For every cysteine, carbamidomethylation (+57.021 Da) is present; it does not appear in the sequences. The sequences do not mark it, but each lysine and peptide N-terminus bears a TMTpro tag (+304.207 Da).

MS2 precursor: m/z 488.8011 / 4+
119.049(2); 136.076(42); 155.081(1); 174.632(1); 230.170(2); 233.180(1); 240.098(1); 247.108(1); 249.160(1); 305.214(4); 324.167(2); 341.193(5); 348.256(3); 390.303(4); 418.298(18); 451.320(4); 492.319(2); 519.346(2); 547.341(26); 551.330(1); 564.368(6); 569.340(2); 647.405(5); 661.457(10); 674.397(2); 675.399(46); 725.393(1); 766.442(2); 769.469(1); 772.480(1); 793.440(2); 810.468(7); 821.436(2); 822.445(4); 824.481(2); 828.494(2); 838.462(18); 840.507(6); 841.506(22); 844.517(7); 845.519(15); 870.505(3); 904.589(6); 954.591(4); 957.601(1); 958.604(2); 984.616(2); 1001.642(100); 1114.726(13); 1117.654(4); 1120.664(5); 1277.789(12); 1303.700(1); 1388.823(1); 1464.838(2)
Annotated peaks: {"y(1)": 451.320, "y(3)": 661.457, "y(5)": 904.589, "y(6)": 1001.642, "y(7)": 1114.726, "y(8)": 1277.789, "b(1)": 418.298, "b(2)": 547.341, "b(3)": 675.399, "b(4)": 838.462, "y(6)-NH3": 984.616, "y(6)-H2O++": 492.319, "y(9)-NH3": 1388.823, "b(4)-NH3": 821.436, "a(1)": 390.303, "a(2)": 519.346, "a(3)": 647.405, "a(4)": 810.468, "int. PSR": 341.193, "int. PSRPL": 551.330, "imm(Y)": 136.076, "tag ion": 305.214}
Putative peptide: LEQYLPSRPLK (99%)
Calculated mass: 1951.1752 Da; Matched intensity: 75%; Bonds covered: 8 of 10; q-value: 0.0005; Protein match: Choline/ethanolamine kinase (Chkb, O54783); Protein positions: 144-154; Protein's organism: Rattus norvegicus; Measured neutral mass: 1951.175 Da; Order not shown by the fragments: S7-R8, P9-L10

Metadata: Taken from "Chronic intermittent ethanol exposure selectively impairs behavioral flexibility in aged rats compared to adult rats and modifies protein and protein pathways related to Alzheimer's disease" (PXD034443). This one is from Rattus norvegicus. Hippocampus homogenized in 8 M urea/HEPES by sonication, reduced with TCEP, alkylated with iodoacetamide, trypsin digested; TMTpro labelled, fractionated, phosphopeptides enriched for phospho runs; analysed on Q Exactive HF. The sample: material: hippocampus; time: aged (70 weeks old at start); tmt mix: ethanol gavage and water gavage rats; fraction: 5. Digestion was done with trypsin. Acquisition was done on Q Exactive HF.